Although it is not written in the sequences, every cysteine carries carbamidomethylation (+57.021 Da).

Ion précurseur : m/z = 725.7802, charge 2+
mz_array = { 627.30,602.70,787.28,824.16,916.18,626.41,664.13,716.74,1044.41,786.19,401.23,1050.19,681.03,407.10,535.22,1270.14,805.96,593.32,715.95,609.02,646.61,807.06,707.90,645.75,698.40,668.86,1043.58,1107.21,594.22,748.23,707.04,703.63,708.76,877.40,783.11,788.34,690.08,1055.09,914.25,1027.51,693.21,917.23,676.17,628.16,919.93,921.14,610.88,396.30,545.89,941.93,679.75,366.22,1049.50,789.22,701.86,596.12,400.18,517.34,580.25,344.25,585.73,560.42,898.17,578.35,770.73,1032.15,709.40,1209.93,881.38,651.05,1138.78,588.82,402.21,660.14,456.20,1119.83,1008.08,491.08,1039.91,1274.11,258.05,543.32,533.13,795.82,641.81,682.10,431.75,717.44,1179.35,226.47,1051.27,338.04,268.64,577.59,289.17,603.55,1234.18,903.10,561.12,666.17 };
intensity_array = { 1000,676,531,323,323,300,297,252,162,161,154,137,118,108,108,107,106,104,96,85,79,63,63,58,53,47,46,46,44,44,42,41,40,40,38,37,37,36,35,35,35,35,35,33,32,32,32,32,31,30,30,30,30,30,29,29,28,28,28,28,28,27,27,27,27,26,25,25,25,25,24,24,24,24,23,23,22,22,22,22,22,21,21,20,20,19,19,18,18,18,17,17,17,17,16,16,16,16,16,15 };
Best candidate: MDCQECPEGYR(+6)
Probability: 99%
Formula: C50[13C]6H85N17O22S3
Theoretical neutral mass: 1449.5418 Da
Error: +2.8 ppm
Explained intensity: 58%
Protein match: Filamin-A (Flna, Q8BTM8)
Protein positions: 2474-2484
Precursor neutral mass: 1449.546 Da
Ion assignments: y2 = 344.25, y3 = 401.23, y3 13C = 402.21, b3 = 407.10, b4 = 535.22, y9²⁺ = 602.70, y5 = 627.30, y5 13C = 628.16, b5 = 664.13, parent-H2O²⁺ = 716.74, y6 = 787.28, y6 13C = 788.34, b6 = 824.16, y7 = 916.18, y7 13C = 917.23, y8 = 1044.41, b8 = 1050.19, b8 13C = 1051.27, b9 = 1107.21, b10 = 1270.14

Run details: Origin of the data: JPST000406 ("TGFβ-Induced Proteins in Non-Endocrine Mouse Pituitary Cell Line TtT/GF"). Origin (species): Mus musculus. Sample details: strain: TtT/GF; material: cultured cells; silac mix: vehicle (light) and TGFβ (heavy); fraction: fraction 2. The proteins underwent trypsin digestion. The mass spectrometer was LTQ Orbitrap. Fragment tolerance: 0.5 m/z.